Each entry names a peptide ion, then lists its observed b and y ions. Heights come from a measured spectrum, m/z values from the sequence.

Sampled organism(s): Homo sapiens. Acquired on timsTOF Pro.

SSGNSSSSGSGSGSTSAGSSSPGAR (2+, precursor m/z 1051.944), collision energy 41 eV
mz 487.262 abund 100 = y5
mz 718.348 abund 78 = y8
mz 1496.657 abund 44 = y18
mz 1265.572 abund 22 = y15
mz 1121.518 abund 20 = y13

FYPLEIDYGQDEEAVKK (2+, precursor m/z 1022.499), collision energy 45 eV
mz 445.313 abund 100 = y4
mz 311.139 abund 79 = b2
mz 275.208 abund 76 = y2
mz 521.276 abund 76 = b4
mz 1003.505 abund 73 = y9
mz 650.318 abund 60 = b5
mz 1166.569 abund 58 = y10
mz 574.356 abund 56 = y5
mz 1098.514 abund 56 = b9
mz 878.429 abund 55 = b7
mz 374.276 abund 52 = y3
mz 763.403 abund 45 = b6
mz 703.398 abund 42 = y6
mz 1041.493 abund 38 = b8
mz 818.425 abund 36 = y7
mz 408.192 abund 33 = b3
mz 1341.600 abund 33 = b11
mz 1281.596 abund 30 = y11
mz 1394.680 abund 11 = y12

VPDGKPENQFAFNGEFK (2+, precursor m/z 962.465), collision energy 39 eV
mz 959.462 abund 100 = y8
mz 497.272 abund 88 = b5
mz 723.367 abund 44 = b7
mz 965.469 abund 38 = b9
mz 594.288 abund 36 = y5
mz 1201.564 abund 36 = y10
mz 480.245 abund 32 = y4
mz 837.410 abund 26 = b8
mz 1427.659 abund 25 = y12
mz 294.181 abund 23 = y2
mz 741.357 abund 22 = y6
mz 312.155 abund 20 = b3
mz 1330.643 abund 12 = b12
mz 812.394 abund 10 = y7

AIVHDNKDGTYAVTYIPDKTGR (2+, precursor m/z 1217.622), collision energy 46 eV
mz 536.283 abund 100 = b5
mz 461.283 abund 96 = y4
mz 893.448 abund 86 = b8
mz 673.363 abund 51 = y6
mz 950.469 abund 46 = b9
mz 786.447 abund 19 = y7

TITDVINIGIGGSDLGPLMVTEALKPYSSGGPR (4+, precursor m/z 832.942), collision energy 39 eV
mz 853.451 abund 100 = y16^2+
mz 1088.059 abund 88 = y21^2+
mz 1145.081 abund 79 = y23^2+
mz 681.854 abund 77 = y13^2+
mz 930.488 abund 73 = y18^2+
mz 820.395 abund 62 = y8
mz 431.214 abund 60 = b4
mz 1201.623 abund 57 = y24^2+
mz 757.409 abund 52 = b7
mz 530.282 abund 51 = b5
mz 215.139 abund 44 = b2
mz 1116.570 abund 44 = y22^2+
mz 1230.134 abund 44 = y25^2+
mz 731.388 abund 38 = y14^2+
mz 1261.654 abund 36 = y12
mz 901.977 abund 32 = y17^2+
mz 723.342 abund 28 = y7
mz 1132.611 abund 22 = y11
mz 1040.599 abund 12 = b10
mz 631.330 abund 11 = y12^2+
mz 948.490 abund 11 = y9

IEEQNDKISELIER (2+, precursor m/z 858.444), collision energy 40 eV
mz 859.488 abund 100 = y7
mz 304.162 abund 54 = y2
mz 614.278 abund 46 = b5
mz 659.372 abund 46 = y5
mz 746.404 abund 39 = y6
mz 500.235 abund 36 = b4
mz 987.583 abund 34 = y8
mz 1102.610 abund 30 = y9
mz 372.177 abund 28 = b3
mz 1473.754 abund 26 = y12
mz 857.400 abund 25 = b7
mz 530.330 abund 22 = y4
mz 417.246 abund 11 = y3
mz 729.305 abund 10 = b6
mz 243.134 abund 9 = b2
mz 970.484 abund 9 = b8